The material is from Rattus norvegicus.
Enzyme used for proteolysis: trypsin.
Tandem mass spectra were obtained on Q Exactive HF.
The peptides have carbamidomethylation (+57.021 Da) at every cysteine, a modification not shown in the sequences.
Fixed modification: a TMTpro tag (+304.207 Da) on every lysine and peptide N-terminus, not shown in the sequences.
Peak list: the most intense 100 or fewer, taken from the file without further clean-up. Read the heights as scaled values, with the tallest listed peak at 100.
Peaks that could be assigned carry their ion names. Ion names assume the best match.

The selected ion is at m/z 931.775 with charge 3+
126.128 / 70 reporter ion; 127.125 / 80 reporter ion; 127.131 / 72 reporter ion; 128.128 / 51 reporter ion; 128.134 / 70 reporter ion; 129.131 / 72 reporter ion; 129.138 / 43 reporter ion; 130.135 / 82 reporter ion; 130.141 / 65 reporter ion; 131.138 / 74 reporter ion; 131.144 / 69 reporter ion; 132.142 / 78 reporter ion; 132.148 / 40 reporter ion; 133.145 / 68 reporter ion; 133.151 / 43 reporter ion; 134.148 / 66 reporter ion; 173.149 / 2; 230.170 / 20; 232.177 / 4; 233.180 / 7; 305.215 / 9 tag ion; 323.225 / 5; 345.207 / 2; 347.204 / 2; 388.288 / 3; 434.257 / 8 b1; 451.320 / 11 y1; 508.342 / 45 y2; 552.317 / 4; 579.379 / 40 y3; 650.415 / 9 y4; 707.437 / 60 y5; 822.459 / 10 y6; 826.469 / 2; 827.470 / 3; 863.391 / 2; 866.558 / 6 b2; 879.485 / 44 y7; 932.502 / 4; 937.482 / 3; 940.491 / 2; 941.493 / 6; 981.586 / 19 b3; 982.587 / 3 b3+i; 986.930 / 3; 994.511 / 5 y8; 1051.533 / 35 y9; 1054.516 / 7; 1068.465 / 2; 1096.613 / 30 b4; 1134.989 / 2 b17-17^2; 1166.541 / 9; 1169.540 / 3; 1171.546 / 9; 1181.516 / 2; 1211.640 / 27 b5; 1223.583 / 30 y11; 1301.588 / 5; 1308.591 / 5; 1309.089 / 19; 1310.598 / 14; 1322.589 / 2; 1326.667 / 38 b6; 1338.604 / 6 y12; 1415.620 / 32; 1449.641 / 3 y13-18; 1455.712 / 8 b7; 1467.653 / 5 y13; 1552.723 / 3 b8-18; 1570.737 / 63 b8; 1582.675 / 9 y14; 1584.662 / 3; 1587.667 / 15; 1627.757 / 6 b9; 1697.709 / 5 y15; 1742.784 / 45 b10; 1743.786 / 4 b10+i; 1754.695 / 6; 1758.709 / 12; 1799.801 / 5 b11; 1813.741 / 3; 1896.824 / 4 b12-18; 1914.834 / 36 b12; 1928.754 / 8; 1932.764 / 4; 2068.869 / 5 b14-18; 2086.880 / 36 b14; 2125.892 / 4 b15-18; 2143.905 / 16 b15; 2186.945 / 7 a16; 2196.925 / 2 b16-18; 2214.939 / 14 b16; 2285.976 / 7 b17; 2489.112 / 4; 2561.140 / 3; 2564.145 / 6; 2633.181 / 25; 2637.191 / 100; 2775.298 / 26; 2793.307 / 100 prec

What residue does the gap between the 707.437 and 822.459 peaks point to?
The residue matching the gap of 115.022 is aspartate (D), residue mass 115.027.

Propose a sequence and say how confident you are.
EKDDDDEDGDGDGDGAAGK
Confidence: 99%
Close rivals: none found

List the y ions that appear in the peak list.
y1, y2, y3, y4, y5, y6, y7, y8, y9, y11, y12, y13, y14 and y15.

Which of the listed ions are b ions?
b1, b2, b3, b4, b5, b6, b7, b8, b9, b10, b11, b12, b14, b15, b16 and b17.

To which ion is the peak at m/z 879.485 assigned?
The annotation at m/z 879.485 is y7, which stands for the last 7 residues (GDGAAGK), charge 1+.